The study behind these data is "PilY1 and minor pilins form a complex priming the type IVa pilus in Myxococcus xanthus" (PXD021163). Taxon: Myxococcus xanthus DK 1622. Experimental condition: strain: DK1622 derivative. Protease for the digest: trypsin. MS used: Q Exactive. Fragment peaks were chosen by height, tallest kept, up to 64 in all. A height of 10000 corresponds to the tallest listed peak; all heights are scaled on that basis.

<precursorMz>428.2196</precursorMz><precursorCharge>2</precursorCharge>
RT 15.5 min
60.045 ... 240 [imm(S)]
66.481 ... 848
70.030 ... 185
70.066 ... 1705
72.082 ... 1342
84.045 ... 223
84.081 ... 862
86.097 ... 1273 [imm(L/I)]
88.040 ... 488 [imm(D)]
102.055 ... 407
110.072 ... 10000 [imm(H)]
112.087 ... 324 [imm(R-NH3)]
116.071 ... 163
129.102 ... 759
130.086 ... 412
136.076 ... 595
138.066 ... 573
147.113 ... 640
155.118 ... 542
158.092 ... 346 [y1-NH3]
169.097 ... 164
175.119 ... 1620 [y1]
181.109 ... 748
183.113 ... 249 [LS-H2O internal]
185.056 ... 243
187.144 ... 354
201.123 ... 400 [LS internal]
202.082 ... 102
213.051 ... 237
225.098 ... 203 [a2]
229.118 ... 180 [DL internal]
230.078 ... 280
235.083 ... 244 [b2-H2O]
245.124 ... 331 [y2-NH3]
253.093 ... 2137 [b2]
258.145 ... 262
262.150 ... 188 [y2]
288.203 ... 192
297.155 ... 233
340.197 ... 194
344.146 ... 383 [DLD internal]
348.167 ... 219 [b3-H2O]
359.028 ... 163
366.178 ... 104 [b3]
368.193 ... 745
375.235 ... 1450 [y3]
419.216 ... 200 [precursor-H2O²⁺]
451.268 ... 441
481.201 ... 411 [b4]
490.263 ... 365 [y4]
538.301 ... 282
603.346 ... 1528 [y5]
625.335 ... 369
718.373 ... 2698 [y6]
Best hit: HDLDLSR, near certain
Modifications: none; Chemical formula: C35H58N12O13; Theoretical neutral mass: 854.4246 Da; Matched intensity: 64%; Cleavages seen: 6 of 6; Taxon: Myxococcus xanthus